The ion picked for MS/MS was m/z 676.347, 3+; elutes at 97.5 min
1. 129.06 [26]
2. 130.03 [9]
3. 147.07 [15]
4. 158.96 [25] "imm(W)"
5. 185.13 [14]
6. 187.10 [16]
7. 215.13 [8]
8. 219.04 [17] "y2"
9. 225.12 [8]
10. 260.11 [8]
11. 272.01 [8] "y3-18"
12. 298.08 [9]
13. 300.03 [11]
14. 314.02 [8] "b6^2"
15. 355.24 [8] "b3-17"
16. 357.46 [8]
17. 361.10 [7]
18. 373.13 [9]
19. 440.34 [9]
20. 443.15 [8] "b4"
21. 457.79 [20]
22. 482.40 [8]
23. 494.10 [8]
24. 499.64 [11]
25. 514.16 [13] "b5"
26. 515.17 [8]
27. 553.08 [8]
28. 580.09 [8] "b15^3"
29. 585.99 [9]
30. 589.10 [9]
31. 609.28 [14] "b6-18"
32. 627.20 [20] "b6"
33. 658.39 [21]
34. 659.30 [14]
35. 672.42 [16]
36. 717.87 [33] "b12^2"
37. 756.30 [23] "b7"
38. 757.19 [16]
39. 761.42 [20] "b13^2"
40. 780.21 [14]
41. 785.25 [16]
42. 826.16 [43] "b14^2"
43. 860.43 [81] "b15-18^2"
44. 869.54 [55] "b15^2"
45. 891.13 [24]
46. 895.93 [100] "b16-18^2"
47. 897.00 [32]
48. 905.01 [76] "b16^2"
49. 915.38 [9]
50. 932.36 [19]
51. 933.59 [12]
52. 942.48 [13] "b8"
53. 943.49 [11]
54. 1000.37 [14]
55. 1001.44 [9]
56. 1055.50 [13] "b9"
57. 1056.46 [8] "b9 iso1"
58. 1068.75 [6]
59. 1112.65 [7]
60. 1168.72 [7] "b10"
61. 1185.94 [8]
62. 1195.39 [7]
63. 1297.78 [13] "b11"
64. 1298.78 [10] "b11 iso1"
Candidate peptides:
- KGWAAIEWIIEHSESAIS | confident
Chemical formula: C93H139N23O28
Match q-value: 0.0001
Protein: PRELI domain containing protein 3A (Prelid3a, Q8VE85)
Taxon: Mus musculus
Precursor neutral mass: 2026.019 Da
Residues the ladder does not order: K1-A4, I17-S18

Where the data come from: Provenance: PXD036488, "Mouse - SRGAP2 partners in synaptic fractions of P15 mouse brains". The sample was prepared from Mus musculus. Enzyme: trypsin. The fragmentation method was HCD, and the measurements were made on Orbitrap Fusion. Fragment masses are of low resolution, good to about 0.5 m/z.